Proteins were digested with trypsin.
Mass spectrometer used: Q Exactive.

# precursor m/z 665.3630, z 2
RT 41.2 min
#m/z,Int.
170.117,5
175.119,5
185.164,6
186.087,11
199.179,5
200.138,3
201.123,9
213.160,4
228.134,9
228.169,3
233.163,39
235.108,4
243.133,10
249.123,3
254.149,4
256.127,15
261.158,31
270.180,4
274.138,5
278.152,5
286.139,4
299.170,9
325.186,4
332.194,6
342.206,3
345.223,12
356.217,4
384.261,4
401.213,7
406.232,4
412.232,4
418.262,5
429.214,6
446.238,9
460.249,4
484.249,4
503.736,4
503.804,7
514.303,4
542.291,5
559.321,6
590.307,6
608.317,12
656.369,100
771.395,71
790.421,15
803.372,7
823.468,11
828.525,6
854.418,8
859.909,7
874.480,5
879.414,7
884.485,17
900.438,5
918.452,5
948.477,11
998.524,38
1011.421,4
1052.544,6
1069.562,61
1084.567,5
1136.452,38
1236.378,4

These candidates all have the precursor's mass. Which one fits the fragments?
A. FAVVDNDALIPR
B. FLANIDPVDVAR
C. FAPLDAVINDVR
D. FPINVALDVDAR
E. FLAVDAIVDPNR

Final answer: B, FLANIDPVDVAR. How many b and y ions does each candidate match? 1 for A, 13 for B, 1 for C, 3 for D and 5 for E.

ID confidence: confident
Identified fragments: {"175.119": "y1+", "186.087": "internal AN", "200.138": "internal NI-CO", "228.134": "internal NI", "233.163": "a2+", "261.158": "b2+", "286.139": "internal DVA", "299.170": "internal LAN", "332.194": "b3+", "345.223": "y3+", "429.214": "b4-NH3+", "446.238": "b4+", "460.249": "y4+", "542.291": "b5-NH3+", "559.321": "b5+", "656.369": "y6+", "771.395": "b7+", "884.485": "y8+", "998.524": "y9+", "1052.544": "y10-NH3+", "1069.562": "y10+", "1084.567": "b10+"}